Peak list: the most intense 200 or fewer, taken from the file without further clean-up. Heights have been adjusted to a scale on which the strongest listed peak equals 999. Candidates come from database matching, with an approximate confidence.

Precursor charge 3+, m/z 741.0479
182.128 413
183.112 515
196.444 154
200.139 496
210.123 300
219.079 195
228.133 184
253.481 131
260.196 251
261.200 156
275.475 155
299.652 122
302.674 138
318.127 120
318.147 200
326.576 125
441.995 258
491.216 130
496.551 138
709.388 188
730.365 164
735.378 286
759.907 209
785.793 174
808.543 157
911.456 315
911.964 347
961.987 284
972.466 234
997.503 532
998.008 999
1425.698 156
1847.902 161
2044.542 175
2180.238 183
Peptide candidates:
* QVATSSETLQTSRSEINELK	90%
Modifications: none
Precursor error: -0.7 ppm
Matched intensity: 54%
Bonds covered: 6 of 19
Protein: Keratin 97 (LOC115578798, A0A671TRP5)
Location: 269-288
Species: Sparus aurata
Precursor neutral mass: 2220.122 Da
Labelled peaks:
mz,ion
200.139,a2
210.123,b2-H2O
228.133,b2
260.196,y2
318.127,SET internal
709.388,y12++
735.378,parent-NH3+++
759.907,y13++
911.456,y16++
911.964,y16++ 13C
961.987,y17++
972.466,b18-H2O++
997.503,y18++
998.008,y18++ 13C

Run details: The biological source of the sample is Sparus aurata. Experimental condition: material: skin mucus; treatment: hypoxia. Digestion enzyme: trypsin. Instrument: Q Exactive.